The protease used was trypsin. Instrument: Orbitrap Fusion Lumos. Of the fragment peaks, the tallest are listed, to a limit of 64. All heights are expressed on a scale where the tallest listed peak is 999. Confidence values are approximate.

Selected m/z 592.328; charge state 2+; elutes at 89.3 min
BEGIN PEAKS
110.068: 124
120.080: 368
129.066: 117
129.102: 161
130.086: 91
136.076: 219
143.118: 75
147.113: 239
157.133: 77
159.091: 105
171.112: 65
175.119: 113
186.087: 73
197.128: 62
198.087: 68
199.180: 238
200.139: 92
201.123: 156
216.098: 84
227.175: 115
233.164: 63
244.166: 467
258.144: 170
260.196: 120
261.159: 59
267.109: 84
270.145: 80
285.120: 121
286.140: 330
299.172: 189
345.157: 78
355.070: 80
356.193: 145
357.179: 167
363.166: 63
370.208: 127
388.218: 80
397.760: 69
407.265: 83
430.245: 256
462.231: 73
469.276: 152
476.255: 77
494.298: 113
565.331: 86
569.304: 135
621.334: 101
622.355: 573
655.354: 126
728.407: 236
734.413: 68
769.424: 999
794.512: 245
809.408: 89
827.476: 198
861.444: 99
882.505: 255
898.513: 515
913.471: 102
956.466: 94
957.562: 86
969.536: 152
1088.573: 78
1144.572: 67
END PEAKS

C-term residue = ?
It is lysine (K).

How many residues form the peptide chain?
Length: 11 residues.

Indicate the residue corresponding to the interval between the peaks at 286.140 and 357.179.
The gap amounts to 71.039; the matching residue is alanine (A) at residue mass 71.037.

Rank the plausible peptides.
DGIAVNALWPK
Confidence: confident

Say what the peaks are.
y1-H2O 129.10; y1-NH3 130.09; y1 147.11; imm W 159.09; y2 244.17; a3 258.14; b3 286.14; y5-NH3²⁺ 299.17; y6-NH3²⁺ 356.19; b4 357.18; y3 430.25; y6 728.41; y7 827.48; y8 898.51
Likely interfering peptide: AGSSLFGASFLK [z=2] - b2 129.07; b3 216.10; y2 260.20; y3 407.27; y4 494.30; y5 565.33; y6 622.36; y7 769.42; y8 882.51; y9 969.54